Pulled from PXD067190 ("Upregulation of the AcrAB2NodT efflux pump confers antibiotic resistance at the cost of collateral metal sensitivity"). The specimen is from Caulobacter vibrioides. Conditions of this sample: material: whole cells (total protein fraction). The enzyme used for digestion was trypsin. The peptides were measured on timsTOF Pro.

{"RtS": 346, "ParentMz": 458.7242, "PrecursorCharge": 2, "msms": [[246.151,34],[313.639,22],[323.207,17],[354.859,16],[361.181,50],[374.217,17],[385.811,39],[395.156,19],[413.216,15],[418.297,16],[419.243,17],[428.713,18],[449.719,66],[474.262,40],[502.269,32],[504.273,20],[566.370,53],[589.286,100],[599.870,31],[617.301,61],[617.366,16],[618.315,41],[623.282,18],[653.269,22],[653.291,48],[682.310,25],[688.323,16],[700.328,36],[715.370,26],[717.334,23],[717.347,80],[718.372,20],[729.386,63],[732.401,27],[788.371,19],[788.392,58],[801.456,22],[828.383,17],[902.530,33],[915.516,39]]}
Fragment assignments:
246.151 → y(2) +AR
361.181 → y(3) +D
474.262 → y(4) +I
589.286 → y(5) +D
717.347 → y(6) +Q
788.392 → y(7) +A
700.328 → y(6)-NH3
653.291 → b(6)-H2O
449.719 → p-H2O++
First choice: QAQDIDAR
Probability: 99%
Not ruled out: none
Precursor error: -7.8 ppm
Explained intensity: 38%
Bond coverage: 6 of 7
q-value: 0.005
Measured neutral mass: 915.434 Da
Order taken from the database: A7-R8